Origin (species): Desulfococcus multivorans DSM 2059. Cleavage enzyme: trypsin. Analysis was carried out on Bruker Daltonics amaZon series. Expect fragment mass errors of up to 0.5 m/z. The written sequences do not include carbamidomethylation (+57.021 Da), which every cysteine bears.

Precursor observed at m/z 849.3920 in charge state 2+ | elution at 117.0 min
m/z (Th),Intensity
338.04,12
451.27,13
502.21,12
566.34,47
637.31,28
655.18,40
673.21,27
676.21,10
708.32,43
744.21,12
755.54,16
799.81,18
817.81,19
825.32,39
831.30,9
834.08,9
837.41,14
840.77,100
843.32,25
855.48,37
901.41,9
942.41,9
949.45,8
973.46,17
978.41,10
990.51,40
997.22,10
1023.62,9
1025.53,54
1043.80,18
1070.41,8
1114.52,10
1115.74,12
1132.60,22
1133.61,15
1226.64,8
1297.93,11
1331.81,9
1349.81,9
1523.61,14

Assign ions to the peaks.
338.04: y2; 451.27: y3; 566.34: y4; 637.31: y5; 655.18: b8-H2O; 673.21: b8; 708.32: y6; 825.32: b10-H2O; 837.41: y7-H2O; 840.77: p-H2O++; 843.32: b10; 855.48: y7; 990.51: b11; 1025.53: y9; 1114.52: b13-H2O; 1132.60: b13; 1133.61: b13 13C; 1523.61: b16

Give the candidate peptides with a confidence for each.
* AGTGGEEAGLFAADLYR: high, 99%